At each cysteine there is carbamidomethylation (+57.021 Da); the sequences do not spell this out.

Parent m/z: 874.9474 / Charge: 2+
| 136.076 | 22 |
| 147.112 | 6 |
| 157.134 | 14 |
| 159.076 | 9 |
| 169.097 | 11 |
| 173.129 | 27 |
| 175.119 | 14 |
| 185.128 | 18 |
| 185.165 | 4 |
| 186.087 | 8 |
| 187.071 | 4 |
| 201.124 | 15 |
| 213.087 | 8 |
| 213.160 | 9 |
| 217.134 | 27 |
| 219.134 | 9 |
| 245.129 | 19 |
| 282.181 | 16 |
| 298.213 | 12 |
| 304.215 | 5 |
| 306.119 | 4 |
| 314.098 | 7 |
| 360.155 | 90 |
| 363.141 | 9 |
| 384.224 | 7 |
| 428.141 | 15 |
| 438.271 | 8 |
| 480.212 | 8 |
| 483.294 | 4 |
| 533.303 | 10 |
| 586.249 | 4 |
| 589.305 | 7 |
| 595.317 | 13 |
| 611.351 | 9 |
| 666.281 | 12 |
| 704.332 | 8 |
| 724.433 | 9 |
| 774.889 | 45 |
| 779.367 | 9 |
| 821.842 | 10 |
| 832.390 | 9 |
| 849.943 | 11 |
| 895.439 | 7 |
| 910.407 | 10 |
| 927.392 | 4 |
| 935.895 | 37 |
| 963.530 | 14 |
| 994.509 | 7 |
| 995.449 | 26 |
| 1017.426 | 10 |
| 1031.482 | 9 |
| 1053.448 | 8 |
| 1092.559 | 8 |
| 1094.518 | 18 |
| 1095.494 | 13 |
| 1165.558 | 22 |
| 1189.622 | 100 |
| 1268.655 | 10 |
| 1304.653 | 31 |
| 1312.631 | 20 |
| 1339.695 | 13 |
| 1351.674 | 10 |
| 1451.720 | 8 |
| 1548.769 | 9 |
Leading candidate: TVPFDPESPFVTSGLR, 99%
Calculated monoisotopic mass: 1747.8781 Da
Mass error: +1.2 ppm
From protein: Serine hydroxymethyltransferase (glyA, P77962)
Location: 348-363
Protein's organism: Synechocystis sp.
Observed mass: 1747.880 Da
Order taken from the database: T1-V2, S8-V11, T12-L15
Labelled peaks: 175.119: y1+; 533.303: y5+; 963.530: y9+; 1092.559: y10+; 1189.622: y11+; 595.317: y11++; 1304.653: y12+; 1451.720: y13+; 1548.769: y14+; 774.889: y14++; 201.124: b2+; 173.129: a2+; 360.155: internal-PFD; 586.249: internal-PFDPE

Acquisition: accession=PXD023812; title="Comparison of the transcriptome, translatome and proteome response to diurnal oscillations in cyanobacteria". This sample is of Synechocystis sp. PCC 6803 substr. GT-I origin. Experimental condition: strain: PCC 6803 substrain GT-I; material: cells; medium: BG-11; setting: turbidostat photobioreactor, artificial day-night light regime, 7% CO2. The peptides come from proteins digested with trypsin. Instrument: Q Exactive HF (fragmentation by HCD).